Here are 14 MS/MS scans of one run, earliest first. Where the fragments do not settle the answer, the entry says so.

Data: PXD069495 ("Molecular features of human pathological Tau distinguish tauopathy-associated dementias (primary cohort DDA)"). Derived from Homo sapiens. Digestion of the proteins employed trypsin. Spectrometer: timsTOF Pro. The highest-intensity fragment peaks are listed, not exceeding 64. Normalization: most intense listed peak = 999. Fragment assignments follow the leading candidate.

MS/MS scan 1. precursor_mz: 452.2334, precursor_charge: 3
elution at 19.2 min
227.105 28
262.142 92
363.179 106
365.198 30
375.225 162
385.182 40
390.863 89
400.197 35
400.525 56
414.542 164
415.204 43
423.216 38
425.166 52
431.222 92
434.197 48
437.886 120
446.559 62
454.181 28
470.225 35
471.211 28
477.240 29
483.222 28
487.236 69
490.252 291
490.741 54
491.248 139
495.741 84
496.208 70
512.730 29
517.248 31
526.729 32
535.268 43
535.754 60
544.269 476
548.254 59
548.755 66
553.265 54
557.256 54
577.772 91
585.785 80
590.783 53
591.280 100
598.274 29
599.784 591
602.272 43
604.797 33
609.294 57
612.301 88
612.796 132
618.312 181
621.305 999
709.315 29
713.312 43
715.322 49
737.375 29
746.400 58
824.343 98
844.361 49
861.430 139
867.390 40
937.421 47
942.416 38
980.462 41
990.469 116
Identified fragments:
- 262.142: y2
- 375.225: y3
- 490.252: y4
- 618.312: y5
- 746.400: y6
- 861.430: y7
- 431.222: y7++
- 990.469: y8
- 495.741: y8++
- 544.269: y9++
- 363.179: y9+++
- 585.785: y10++
- 390.863: y10+++
- 621.305: y11++
- 414.542: y11+++
- 609.294: b6
- 737.375: b7
- 980.462: b9
- 490.741: b9++
- 604.797: b11++
- 365.198: y6-NH3++
- 487.236: y8-NH3++
- 535.268: y9-H2O++
- 535.754: y9-NH3++
- 612.301: y11-H2O++
- 612.796: y11-NH3++
- 591.280: b6-H2O
- 446.559: prec-NH3+++
- 227.105: int PE
- 425.166: int T(-h2o)PED
- 470.225: int PEDK
- 713.312: int PEDKQD
Best match: LAT(-h2o)PEDKQDIDK (confidence 90%)

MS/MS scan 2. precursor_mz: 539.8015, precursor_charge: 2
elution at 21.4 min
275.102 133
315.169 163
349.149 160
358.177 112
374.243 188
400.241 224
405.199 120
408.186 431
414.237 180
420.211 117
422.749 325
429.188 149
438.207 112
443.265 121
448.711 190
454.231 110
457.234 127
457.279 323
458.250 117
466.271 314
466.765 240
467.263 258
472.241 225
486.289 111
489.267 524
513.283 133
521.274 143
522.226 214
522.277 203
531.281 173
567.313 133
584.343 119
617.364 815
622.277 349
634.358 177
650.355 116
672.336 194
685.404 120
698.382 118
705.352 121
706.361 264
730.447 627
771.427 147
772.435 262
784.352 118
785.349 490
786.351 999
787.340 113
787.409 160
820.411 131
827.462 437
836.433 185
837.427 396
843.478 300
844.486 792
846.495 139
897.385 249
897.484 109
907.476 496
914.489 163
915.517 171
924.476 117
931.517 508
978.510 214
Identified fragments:
- 374.243: y3
- 489.267: y4
- 617.364: y5
- 730.447: y6
- 844.486: y7
- 422.749: y7++
- 931.517: y8
- 466.271: y8++
- 349.149: b3
- 705.352: b6
- 472.241: y4-NH3
- 827.462: y7-NH3
- 414.237: y7-NH3++
- 914.489: b8-H2O
- 531.281: prec-NH3++
- 315.169: int SNL
- 443.265: int SNLK
Best match: FSNLKDNLK (confidence 99%)

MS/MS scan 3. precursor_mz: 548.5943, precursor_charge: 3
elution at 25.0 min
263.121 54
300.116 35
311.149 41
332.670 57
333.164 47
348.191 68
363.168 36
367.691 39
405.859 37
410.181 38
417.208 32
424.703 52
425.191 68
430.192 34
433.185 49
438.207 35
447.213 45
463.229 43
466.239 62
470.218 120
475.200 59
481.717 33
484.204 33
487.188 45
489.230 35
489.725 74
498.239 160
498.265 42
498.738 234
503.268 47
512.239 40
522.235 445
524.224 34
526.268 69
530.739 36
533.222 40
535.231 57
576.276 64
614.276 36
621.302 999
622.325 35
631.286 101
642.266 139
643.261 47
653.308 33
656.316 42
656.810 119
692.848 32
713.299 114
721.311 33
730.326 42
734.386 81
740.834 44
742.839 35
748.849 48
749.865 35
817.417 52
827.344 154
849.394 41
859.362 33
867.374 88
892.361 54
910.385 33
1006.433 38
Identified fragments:
- 348.191: y3
- 522.235: y4
- 621.302: y5
- 311.149: y5++
- 734.386: y6
- 367.691: y6++
- 817.417: y7
- 466.239: y8++
- 656.316: y12++
- 748.849: y14++
- 470.218: b4
- 642.266: b6
- 713.299: b7
- 827.344: b8
- 910.385: b9
- 512.239: b10++
- 892.361: b9-H2O
- 1006.433: b10-NH3
- 475.200: int VC(pam)NS
Best match: FNAHGDANT(-h2o)IVC(pam)NSK (confidence 90%)

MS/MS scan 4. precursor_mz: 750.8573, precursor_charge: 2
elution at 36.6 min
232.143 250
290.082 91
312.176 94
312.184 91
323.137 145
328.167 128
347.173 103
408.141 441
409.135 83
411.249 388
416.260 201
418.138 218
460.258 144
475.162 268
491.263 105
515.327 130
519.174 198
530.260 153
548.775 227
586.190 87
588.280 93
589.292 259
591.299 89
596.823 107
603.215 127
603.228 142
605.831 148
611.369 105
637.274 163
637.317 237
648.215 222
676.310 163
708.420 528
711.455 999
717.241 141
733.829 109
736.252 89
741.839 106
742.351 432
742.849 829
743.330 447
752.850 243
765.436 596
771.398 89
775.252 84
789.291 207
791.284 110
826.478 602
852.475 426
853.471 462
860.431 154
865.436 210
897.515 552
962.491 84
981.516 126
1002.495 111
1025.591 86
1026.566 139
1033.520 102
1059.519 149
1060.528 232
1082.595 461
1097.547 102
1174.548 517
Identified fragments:
- 416.260: y4
- 515.327: y5
- 711.455: y7
- 826.478: y8
- 897.515: y9
- 1025.591: y10
- 1082.595: y11
- 605.831: y12++
- 290.082: b2
- 418.138: b3
- 475.162: b4
- 603.215: b5
- 789.291: b7
- 596.823: y12-H2O++
- 586.190: b5-NH3
- 741.839: prec-NH3++
Best match: C(pam)DQGQADPVVAVAR selected as M+1 (confidence 90%)

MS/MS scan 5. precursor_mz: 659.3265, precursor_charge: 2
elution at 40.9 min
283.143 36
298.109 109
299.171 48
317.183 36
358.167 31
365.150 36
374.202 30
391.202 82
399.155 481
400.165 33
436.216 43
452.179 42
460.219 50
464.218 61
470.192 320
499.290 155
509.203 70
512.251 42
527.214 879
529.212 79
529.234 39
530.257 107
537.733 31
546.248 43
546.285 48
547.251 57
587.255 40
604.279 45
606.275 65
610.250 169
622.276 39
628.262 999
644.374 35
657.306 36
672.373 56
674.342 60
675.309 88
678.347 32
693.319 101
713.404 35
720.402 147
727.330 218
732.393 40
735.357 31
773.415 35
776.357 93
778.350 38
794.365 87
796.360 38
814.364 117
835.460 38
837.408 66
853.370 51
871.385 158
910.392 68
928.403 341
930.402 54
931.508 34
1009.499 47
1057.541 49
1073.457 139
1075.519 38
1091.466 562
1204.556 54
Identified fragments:
- 298.109: y2
- 399.155: y3
- 470.192: y4
- 527.214: y5
- 628.262: y6
- 727.330: y7
- 814.364: y8
- 871.385: y9
- 928.403: y10
- 1091.466: y11
- 1204.556: y12
- 452.179: y4-H2O
- 509.203: y5-H2O
- 610.250: y6-H2O
- 796.360: y8-H2O
- 853.370: y9-H2O
- 910.392: y10-H2O
- 1073.457: y11-H2O
- 672.373: b7-H2O
- 773.415: b8-H2O
Best match: IIYGGSVTGATC(triox)K (confidence 90%)

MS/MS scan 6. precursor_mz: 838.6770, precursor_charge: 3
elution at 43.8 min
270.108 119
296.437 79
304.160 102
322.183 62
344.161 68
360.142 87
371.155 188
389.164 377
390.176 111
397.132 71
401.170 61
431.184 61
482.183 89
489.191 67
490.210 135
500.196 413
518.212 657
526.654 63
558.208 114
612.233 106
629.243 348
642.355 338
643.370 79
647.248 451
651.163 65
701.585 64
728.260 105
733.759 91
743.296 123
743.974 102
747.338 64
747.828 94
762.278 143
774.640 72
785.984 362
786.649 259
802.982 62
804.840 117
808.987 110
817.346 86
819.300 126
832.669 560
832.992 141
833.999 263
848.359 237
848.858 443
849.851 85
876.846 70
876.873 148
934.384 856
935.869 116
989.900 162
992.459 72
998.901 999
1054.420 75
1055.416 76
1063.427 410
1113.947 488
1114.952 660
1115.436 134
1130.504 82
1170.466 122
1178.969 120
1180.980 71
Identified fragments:
- 304.160: y2
- 642.355: y5
- 747.338: y12++
- 804.840: y13++
- 848.359: y14++
- 876.873: y15++
- 934.384: y16++
- 998.901: y17++
- 1063.427: y18++
- 1113.947: y19++
- 785.984: y20+++
- 389.164: b4
- 518.212: b5
- 647.248: b6
- 762.278: b7
- 819.300: b8
- 1170.466: b21++
- 989.900: y17-H2O++
- 1054.420: y18-H2O++
- 270.108: b3-H2O
- 371.155: b4-H2O
- 500.196: b5-H2O
- 629.243: b6-H2O
- 832.669: prec-H2O+++
- 832.992: prec-NH3+++
- 360.142: int ETE
- 848.858: y14++ isotope
Best match: ASETEEN(deam)GSDSFMHSM(ox)DPQLER (confidence 50%) or ASETEEN(deam)GSDSFM(ox)HSMDPQLER (confidence 50%)
Too few site-determining ions to place the modification firmly.

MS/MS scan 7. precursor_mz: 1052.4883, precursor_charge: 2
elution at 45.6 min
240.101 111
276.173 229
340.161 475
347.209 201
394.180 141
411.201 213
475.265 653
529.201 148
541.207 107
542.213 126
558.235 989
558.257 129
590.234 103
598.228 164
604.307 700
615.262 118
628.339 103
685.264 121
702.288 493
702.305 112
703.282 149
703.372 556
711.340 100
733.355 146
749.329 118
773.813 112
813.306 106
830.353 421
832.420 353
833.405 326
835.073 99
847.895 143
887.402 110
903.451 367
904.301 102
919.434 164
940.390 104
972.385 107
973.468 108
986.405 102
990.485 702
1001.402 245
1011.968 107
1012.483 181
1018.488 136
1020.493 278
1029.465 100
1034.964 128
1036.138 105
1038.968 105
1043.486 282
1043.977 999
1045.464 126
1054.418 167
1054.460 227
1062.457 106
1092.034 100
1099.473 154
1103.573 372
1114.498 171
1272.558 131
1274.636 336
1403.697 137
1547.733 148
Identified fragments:
- 347.209: y3
- 475.265: y4
- 604.307: y5
- 703.372: y6
- 832.420: y7
- 903.451: y8
- 990.485: y9
- 1103.573: y10
- 1274.636: y12
- 558.235: b5
- 615.262: b6
- 702.288: b7
- 830.353: b8
- 1001.402: b10
- 1114.498: b11
- 1272.558: b13
- 973.468: y9-NH3
- 541.207: b5-NH3
- 598.228: b6-NH3
- 685.264: b7-NH3
- 813.306: b8-NH3
- 1043.486: prec-H2O++
- 1043.977: prec-NH3++
Best match: (fo)-QQAAMGSQGNLSAEVEQATR (confidence 85%) or another sequence or form (confidence 15%)

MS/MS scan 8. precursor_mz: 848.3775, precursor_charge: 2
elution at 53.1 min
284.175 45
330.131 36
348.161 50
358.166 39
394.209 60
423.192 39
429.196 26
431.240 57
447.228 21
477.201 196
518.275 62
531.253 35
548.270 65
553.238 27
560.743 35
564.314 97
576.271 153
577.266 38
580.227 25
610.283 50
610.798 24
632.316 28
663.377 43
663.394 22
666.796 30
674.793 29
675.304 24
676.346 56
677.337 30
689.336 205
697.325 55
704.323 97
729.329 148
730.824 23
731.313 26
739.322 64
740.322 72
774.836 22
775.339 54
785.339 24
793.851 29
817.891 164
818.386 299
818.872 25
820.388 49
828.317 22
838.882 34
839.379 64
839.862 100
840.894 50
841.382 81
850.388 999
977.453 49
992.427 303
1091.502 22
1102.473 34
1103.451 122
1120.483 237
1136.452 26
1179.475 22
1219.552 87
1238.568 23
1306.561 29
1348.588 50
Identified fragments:
- 284.175: y2
- 431.240: y3
- 518.275: y4
- 632.316: y5
- 689.336: y6
- 818.386: y7
- 992.427: y8
- 1120.483: y9
- 560.743: y9++
- 1219.552: y10
- 610.283: y10++
- 1348.588: y11
- 674.793: y11++
- 739.322: y12++
- 774.836: y13++
- 348.161: b3
- 477.201: b4
- 576.271: b5
- 704.323: b6
- 1102.473: y9-H2O
- 1103.451: y9-NH3
- 548.270: a5
- 839.379: prec-H2O++
- 839.862: prec-NH3++
- 330.131: int AEE
- 429.196: int AEEV
Best match: FAEEVQC(pam)EGNSFHK (confidence 99%)

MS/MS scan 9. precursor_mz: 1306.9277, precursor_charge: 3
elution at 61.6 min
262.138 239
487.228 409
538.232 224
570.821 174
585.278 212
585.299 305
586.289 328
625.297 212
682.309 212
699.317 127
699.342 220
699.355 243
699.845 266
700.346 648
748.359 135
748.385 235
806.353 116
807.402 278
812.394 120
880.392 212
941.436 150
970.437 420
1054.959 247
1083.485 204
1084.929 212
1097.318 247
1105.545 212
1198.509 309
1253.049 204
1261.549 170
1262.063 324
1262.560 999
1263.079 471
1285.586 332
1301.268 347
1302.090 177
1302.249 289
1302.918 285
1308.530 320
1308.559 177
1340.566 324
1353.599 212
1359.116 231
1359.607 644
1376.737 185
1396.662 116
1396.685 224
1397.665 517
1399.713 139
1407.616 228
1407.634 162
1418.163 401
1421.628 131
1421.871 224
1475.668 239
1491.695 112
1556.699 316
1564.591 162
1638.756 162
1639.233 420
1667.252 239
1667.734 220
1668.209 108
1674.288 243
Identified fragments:
- 262.138: y2
- 585.278: y5
- 748.359: y6
- 1396.685: y12
- 1418.163: y25++
- 1556.699: y27++
- 806.353: b9
- 1083.485: b11
- 1054.959: b20++
- 1261.549: b24++
- 1667.252: b31++
- 970.437: y17-NH3++
- 625.297: b8-H2O
- 1253.049: b24-NH3++
Best match: AAEAAASAYYNPGNPHNVYM(ox)PTSQPPPPPYYPPEDK selected as M+1 (confidence 25%) or AAEAAASAYYN(deam)P(ox)GNPHNVYMPTSQPPPPPYYPPEDK (confidence 5%) or another sequence or form (confidence 70%)

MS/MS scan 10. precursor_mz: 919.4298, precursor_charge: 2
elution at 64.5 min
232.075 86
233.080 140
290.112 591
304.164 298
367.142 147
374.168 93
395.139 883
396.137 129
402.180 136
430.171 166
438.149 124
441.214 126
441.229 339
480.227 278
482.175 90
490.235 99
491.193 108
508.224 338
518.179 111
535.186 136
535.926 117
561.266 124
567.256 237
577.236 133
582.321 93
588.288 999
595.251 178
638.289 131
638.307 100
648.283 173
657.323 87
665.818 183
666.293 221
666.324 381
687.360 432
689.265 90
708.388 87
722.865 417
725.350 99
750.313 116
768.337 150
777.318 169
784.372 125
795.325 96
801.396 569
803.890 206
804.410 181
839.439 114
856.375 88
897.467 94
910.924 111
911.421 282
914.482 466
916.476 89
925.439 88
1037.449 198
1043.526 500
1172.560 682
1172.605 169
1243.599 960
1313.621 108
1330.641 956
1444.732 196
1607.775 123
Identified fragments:
- 304.164: y2
- 441.214: y3
- 588.288: y4
- 687.360: y5
- 801.396: y6
- 914.482: y7
- 1043.526: y8
- 1172.560: y9
- 1243.599: y10
- 1330.641: y11
- 665.818: y11++
- 803.890: y13++
- 232.075: b2
- 395.139: b3
- 508.224: b4
- 595.251: b5
- 666.293: b6
- 795.325: b7
- 1037.449: b9
- 784.372: y6-NH3
- 897.467: y7-NH3
- 1313.621: y11-NH3
- 577.236: b5-H2O
- 648.283: b6-H2O
- 777.318: b7-H2O
- 367.142: a3
- 480.227: a4
- 567.256: a5
- 910.924: prec-NH3++
Best match: GC(pam)YLSAEELNVFHER (confidence 99%)

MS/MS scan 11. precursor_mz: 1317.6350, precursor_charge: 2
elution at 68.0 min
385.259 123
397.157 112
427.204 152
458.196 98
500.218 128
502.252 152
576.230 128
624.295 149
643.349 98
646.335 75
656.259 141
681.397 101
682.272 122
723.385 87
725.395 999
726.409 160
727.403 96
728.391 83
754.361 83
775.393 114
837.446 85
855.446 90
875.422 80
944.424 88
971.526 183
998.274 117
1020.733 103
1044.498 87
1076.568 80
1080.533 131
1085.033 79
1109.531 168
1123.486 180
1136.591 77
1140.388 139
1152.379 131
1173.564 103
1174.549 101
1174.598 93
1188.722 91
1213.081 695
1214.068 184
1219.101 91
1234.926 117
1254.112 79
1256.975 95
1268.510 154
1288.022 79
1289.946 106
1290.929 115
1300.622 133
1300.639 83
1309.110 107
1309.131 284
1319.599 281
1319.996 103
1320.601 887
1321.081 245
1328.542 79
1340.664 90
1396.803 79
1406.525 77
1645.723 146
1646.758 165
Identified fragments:
- 385.259: y3
- 725.395: y6
- 1646.758: y14
- 646.335: b7
- 875.422: b9
- 1173.564: b12-NH3
- 1309.110: prec-NH3++
Best match: AMSSVGIQTISDC(pam)SVQ(deam)TEPDQLPR (confidence 25%) or AMSSVGIQTISDC(pam)SVQTEPDQLPR selected as M+1 (confidence 20%) or another sequence or form (confidence 55%)
Deamidation and a 13C precursor both add about 1 Da.

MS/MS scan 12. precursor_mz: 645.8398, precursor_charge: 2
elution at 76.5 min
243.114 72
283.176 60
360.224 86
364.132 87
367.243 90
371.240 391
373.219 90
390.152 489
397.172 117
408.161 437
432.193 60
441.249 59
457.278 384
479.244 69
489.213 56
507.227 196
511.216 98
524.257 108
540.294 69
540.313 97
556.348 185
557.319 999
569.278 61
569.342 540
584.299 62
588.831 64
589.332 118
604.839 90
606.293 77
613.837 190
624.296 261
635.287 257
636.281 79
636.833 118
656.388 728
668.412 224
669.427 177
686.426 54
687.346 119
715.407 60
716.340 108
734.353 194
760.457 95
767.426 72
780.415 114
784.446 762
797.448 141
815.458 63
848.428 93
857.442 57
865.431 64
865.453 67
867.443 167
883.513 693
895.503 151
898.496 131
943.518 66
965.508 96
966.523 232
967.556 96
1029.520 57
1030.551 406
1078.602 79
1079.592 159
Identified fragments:
- 371.240: y3
- 557.319: y4
- 656.388: y5
- 784.446: y6
- 883.513: y7
- 408.161: b3
- 507.227: b4
- 635.287: b5
- 734.353: b6
- 540.294: y4-NH3
- 767.426: y6-NH3
- 390.152: b3-H2O
- 489.213: b4-H2O
- 716.340: b6-H2O
- 636.833: prec-H2O++
Best match: (fo)-FTMVQVWPVR (confidence 60%) or FT(fo)MVQVWPVR (confidence 5%) or another sequence or form (confidence 35%)
Too few site-determining ions to place the modification firmly.

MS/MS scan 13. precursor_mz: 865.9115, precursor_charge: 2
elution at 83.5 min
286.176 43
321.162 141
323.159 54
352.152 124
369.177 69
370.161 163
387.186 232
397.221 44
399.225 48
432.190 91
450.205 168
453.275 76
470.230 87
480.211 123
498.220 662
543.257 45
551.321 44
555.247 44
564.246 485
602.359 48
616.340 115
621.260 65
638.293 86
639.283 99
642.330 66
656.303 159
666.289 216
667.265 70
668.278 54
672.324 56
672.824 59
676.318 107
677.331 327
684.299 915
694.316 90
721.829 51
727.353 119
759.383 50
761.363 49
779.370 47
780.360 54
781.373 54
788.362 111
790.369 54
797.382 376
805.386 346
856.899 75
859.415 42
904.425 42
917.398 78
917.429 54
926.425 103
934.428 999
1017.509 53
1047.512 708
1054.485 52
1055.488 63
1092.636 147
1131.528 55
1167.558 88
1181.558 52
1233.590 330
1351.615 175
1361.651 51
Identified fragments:
- 321.162: y2
- 450.205: y3
- 564.246: y4
- 677.331: y5
- 805.386: y6
- 934.428: y7
- 788.362: y12++
- 797.382: b6
- 926.425: b7
- 1054.485: b8
- 1167.558: b9
- 432.190: y3-H2O
- 917.398: y7-NH3
- 779.370: b6-H2O
- 780.360: b6-NH3
- 856.899: prec-H2O++
- 543.257: int LDQW
- 1055.488: b8 isotope
Best match: (+26)-ELDQWVEQLNEC(pam)K (confidence 75%) or another sequence or form (confidence 25%)

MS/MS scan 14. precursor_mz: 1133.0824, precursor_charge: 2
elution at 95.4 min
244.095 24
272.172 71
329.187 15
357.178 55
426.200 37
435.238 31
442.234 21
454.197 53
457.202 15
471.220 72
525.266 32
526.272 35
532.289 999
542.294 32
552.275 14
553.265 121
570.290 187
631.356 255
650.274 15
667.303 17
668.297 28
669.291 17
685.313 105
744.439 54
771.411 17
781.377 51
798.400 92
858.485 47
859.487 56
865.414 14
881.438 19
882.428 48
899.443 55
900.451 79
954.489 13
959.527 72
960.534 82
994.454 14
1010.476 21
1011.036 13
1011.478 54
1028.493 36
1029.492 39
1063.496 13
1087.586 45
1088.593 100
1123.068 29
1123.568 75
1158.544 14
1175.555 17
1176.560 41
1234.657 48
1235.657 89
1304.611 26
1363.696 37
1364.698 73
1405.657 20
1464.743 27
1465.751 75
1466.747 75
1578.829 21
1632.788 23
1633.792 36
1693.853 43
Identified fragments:
- 771.411: y7
- 442.234: b5
- 570.290: b6
- 1693.853: b16
- 552.275: b6-H2O
- 553.265: b6-NH3
- 542.294: a6
- 1123.568: prec-H2O++
Best match: GIPSSQTYESMAIKLSTPEPK selected as M+1 (confidence 45%) or AFSSAAVLM(ox)HHSKEVHGRER (confidence 10%) or another sequence or form (confidence 45%)
More than one peptide fits the precursor and some of the fragments.